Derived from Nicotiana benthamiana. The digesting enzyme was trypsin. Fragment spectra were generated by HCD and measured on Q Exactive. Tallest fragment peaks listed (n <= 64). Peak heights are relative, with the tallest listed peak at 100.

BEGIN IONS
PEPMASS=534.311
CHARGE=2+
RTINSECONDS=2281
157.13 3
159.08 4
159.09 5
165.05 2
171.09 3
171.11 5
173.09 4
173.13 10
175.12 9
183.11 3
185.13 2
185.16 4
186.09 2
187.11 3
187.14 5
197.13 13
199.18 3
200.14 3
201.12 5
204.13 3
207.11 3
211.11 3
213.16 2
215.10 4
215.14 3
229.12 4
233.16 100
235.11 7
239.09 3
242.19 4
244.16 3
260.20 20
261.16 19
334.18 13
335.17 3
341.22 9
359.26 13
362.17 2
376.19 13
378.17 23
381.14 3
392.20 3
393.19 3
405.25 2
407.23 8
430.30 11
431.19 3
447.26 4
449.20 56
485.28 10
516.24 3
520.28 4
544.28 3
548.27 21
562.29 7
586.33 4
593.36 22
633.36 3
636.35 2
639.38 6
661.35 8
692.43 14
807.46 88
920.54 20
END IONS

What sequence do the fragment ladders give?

The neutral mass calculated from the precursor m/z 534.311 and charge 2+ is 1066.607 Da.

With water plus a proton (19.018) as the starting point, the y ladder from the C-terminus reads:
y2 260.20: +241.18 = a gap consistent with K + L/I
y3 359.26: +99.06 = V
y4 430.30: +71.04 = A
y5 593.36: +163.06 = Y
y6 692.43: +99.07 = V
y7 807.46: +115.03 = D
y8 920.54: +113.08 = L/I
Whole peptide (MH+) minus the last y ion: 147.07 = F

b series, read from the N-terminus, starting from a proton (1.007):
b2 261.16: +260.15 = a gap consistent with F + L/I
b3 376.19: +115.03 = D

The steps fix FLDVYAV[gap 241.18], where a mass stands for residues that they leave open. L = Leu or Ile.

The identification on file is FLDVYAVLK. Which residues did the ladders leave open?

- LK: calculated 241.179, observed 241.18
Total: 1066.606 Da calculated, 1066.607 Da from the precursor.

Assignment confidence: 0.99
Fragment ions: 233.16 -> a2, 807.46 -> y7, 449.20 -> int. DVYA, 378.17 -> int. DVY, 593.36 -> y5, 920.54 -> y8, 260.20 -> y2, 261.16 -> b2, 692.43 -> y6, 359.26 -> y3, 376.19 -> b3, 334.18 -> int. VYA, 430.30 -> y4, 235.11 -> int. YA, 171.11 -> int. AV, 201.12 -> int. LD-CO, 229.12 -> int. LD, 215.10 -> int. DV, 447.26 -> int. YAVL, 242.19 -> y2-H2O, 187.11 -> int. DV-CO, 207.11 -> int. YA-CO